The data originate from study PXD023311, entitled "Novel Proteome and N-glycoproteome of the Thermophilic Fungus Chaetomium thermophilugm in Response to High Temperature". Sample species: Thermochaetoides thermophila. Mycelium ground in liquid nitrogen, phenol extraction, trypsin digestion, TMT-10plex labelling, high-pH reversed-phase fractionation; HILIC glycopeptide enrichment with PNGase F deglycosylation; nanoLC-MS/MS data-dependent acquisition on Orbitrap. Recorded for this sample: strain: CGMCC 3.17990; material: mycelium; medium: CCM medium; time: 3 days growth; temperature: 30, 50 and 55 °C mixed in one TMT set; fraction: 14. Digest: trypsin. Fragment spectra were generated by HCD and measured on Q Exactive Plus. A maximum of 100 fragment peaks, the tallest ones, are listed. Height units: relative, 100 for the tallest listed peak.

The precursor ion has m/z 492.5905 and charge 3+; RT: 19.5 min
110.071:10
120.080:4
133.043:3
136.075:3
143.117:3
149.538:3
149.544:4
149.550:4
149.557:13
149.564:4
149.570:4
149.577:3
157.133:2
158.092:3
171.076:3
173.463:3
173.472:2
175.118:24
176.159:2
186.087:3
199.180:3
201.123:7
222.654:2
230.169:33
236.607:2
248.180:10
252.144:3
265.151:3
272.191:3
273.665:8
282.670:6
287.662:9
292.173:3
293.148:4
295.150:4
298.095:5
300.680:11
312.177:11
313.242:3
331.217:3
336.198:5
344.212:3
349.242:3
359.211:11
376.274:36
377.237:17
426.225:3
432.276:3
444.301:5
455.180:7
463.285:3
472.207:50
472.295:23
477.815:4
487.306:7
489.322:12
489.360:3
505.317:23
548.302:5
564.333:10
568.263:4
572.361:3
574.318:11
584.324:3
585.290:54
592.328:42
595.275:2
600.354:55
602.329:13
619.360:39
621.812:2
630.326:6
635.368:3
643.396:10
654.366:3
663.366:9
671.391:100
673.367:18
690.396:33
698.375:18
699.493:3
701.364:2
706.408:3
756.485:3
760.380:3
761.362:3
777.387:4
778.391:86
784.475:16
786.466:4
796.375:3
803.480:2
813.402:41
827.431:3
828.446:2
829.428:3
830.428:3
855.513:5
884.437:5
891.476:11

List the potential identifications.
1. [+229.1629]-FNTADIIC[+57.0215]HR: very strong

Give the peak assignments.
imm. H at 110.071, imm. F at 120.080, imm. C(cam) at 133.043, y1-NH3 at 158.092, y1 at 175.118, cleaved tag at 230.169, y3(2+) at 236.607, y4(2+) at 293.148, y2-NH3 at 295.150, int(C[+57.0215]H) at 298.095, y2 at 312.177, a1 at 349.242, b1 at 377.237, y3-NH3 at 455.180, a2 at 463.285, y3 at 472.207, a3 at 564.333, y4-NH3 at 568.263, b3-H2O at 574.318, y4 at 585.290, b3 at 592.328, a4 at 635.368, b4 at 663.366, y5 at 698.375, b5-H2O at 760.380, b5-NH3 at 761.362, b5 at 778.391, y6-NH3 at 796.375, y6 at 813.402, y7 at 884.437, b6 at 891.476